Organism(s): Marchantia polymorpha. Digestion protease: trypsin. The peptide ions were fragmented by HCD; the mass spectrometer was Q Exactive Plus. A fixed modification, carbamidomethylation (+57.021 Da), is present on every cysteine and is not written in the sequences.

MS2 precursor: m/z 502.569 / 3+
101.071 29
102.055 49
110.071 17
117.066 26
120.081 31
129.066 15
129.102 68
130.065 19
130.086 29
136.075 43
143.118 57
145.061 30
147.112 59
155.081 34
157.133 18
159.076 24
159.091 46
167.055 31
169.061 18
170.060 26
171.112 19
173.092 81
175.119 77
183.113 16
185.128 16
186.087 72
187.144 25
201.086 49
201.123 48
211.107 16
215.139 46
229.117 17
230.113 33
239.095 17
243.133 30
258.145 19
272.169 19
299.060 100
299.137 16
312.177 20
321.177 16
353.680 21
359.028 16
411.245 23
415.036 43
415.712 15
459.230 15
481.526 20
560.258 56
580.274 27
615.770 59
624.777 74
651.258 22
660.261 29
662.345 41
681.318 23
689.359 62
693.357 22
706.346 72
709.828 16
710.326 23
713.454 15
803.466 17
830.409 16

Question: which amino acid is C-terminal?
That is lysine (K).

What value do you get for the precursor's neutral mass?
In daltons, 1504.685, from (m/z − 1.00728) × 3.

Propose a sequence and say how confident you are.
SGLEDSSHLMQSSK
Reliability: 99%

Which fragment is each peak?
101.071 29 Imm-Q
102.055 49 Imm-E
110.071 17 Imm-H
117.066 26 a2
120.081 31 unassigned
129.066 15 unassigned
129.102 68 y1-H2O
130.065 19 unassigned
130.086 29 y1-NH3
136.075 43 unassigned
143.118 57 unassigned
145.061 30 b2
147.112 59 y1
155.081 34 unassigned
157.133 18 unassigned
159.076 24 unassigned
159.091 46 unassigned
167.055 31 unassigned
169.061 18 unassigned
170.060 26 unassigned
171.112 19 unassigned
173.092 81 unassigned
175.119 77 unassigned
183.113 16 unassigned
185.128 16 unassigned
186.087 72 unassigned
187.144 25 unassigned
201.086 49 unassigned
201.123 48 unassigned
211.107 16 unassigned
215.139 46 unassigned
229.117 17 unassigned
230.113 33 unassigned
239.095 17 unassigned
243.133 30 unassigned
258.145 19 b3
272.169 19 unassigned
299.060 100 unassigned
299.137 16 unassigned
312.177 20 unassigned
321.177 16 y3
353.680 21 unassigned
359.028 16 unassigned
411.245 23 unassigned
415.036 43 unassigned
415.712 15 y7(2+)
459.230 15 y8(2+)
481.526 20 unassigned
560.258 56 y10(2+)
580.274 27 y5
615.770 59 y11-H2O(2+)
624.777 74 y11(2+)
651.258 22 unassigned
660.261 29 unassigned
662.345 41 unassigned
681.318 23 y12(2+)
689.359 62 unassigned
693.357 22 y6
706.346 72 unassigned
709.828 16 y13(2+)
710.326 23 y13(2+) M+1
713.454 15 unassigned
803.466 17 unassigned
830.409 16 y7

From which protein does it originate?
FHA domain-containing protein (AXG93_1630s1240, A0A176VQN9), residues 144 to 157.

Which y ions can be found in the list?
y1, y3, y5, y6, y7, y8, y10, y11, y12 and y13.